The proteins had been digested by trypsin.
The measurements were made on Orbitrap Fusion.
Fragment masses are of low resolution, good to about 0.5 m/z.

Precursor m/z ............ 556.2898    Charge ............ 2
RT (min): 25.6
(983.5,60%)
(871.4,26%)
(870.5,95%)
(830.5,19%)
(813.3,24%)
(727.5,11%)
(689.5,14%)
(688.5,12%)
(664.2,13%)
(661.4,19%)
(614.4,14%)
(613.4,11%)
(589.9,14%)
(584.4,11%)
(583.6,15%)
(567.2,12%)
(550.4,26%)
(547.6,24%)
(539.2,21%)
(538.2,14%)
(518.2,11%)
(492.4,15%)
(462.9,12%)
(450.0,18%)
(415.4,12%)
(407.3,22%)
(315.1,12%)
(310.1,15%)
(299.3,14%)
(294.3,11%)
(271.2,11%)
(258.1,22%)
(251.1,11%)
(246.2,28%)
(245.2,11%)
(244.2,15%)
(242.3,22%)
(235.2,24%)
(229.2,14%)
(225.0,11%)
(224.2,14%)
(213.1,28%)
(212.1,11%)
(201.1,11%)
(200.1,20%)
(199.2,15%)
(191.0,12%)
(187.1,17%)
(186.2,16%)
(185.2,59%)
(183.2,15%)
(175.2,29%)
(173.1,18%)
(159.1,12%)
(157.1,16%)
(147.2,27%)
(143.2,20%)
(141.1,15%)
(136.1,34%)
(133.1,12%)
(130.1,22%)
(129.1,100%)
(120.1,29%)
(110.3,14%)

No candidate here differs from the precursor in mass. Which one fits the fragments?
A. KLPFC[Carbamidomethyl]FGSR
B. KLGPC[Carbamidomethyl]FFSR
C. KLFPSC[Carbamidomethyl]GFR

The answer is B. Matches (b and y ions) = 5 for A, 8 for B and 6 for C.

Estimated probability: 99%
Explained peaks: y7 870.5; y8 983.5; imm(F) 120.1; y1 175.2; y7 iso1 871.4; y6 813.3; parent-H2O^2 547.6; y6^2 407.3; b2 242.3; y8^2 492.4; y2-H2O 244.2; b3 299.3; b2-H2O 224.2; a3 271.2